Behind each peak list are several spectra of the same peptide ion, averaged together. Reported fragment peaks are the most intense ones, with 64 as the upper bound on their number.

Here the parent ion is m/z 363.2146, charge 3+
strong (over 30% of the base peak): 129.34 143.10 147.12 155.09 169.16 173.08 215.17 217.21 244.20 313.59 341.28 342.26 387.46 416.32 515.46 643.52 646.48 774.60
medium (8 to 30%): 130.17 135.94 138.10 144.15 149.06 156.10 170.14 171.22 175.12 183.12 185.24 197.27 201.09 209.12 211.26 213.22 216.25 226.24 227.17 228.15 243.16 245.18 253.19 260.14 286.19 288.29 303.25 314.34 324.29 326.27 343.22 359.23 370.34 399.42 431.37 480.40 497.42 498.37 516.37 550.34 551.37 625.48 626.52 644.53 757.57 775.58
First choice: AEIMQVLRK
ID confidence: firm
Modified residues: none
Molecular formula: C47H86N14O13S
Theoretical neutral mass: 1086.6219 Da
Backbone bonds with an ion: 7 of 8
Protein match: Polyamine oxidase 1 (MPAO1, O64411)
Residues whose order the peaks leave open: A1-E2
Peak assignments:
y4: 515.46
y5: 643.52
a2: 173.08
y6: 774.60
y5³⁺: 215.17
y3: 416.32
y1: 147.12
b2: 201.09
a3 or y2-NH3: 286.19
b2-H2O: 183.12
y4 13C: 516.37
y6 13C: 775.58
y5 13C: 644.53
y2: 303.25

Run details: The sample material stems from Zea mays. The spectra were recorded with HCD fragmentation. Fragments were measured at unit resolution, so match them within 0.5 m/z.